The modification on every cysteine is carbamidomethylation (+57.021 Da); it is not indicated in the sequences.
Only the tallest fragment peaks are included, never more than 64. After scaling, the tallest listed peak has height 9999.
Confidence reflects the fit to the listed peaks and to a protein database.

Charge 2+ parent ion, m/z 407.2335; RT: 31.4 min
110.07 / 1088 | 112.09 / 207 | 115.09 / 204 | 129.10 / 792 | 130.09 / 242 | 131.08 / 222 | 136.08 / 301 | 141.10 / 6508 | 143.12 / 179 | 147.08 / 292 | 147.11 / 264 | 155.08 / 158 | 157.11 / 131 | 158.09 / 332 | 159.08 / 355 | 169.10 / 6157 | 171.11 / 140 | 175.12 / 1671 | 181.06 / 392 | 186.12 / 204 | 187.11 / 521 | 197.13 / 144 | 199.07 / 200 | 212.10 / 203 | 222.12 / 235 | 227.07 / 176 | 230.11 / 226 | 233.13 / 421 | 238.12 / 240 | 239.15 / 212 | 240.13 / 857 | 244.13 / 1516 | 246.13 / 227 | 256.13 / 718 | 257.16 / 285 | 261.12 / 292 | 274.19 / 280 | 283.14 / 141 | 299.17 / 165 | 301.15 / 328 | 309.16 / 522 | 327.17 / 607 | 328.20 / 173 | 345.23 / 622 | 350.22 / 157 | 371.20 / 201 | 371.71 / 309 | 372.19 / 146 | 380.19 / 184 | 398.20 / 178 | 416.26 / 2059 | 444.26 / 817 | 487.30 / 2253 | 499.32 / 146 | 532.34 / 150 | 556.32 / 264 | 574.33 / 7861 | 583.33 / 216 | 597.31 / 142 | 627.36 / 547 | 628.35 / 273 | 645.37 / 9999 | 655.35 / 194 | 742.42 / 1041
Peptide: APASAAAVR [near certain, 99%]
Modifications: none
Chemical formula: C34H60N12O11
Error: +2.5 ppm
Bonds covered: 8 of 8
Protein: Aflatoxin B1 aldehyde reductase member 2 (AKR7A2, O43488)
Measured neutral mass: 812.452 Da
Assignments: imm(R-NH3) (112.09), int. AS-CO (131.08), a2 (141.10), int. AV-CO (143.12), y1-H2O (157.11), y1-NH3 (158.09), int. AS (159.08), b2 (169.10), int. AV (171.11), y1 (175.12), int. ASA-H2O (212.10), b3-H2O (222.12), int. ASA (230.11), int. PAS-H2O (238.12), b3 (240.13), int. PAS (256.13), y2-NH3 (257.16), y2 (274.19), a4 (299.17), int. ASAA (301.15), b4-H2O (309.16), b4 (327.17), y3-NH3 (328.20), y3 (345.23), y8++ (371.71), b5-H2O (380.19), b5 (398.20), y4 (416.26), y5 (487.30), y6-H2O (556.32), y6 (574.33), y7-H2O (627.36), y7 (645.37), y8 (742.42)

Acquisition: The sample comes from Homo sapiens. Method study testing whether an ultra-tolerant (±500 Da) Sequest database search can assign the many unmatched MS/MS spectra in shotgun proteomics as peptides carrying known or unknown modifications. A deep HEK293T cell proteome dataset, fractionated into 12 fractions each acquired twice, served as test data. The technique used to fragment the peptides was HCD.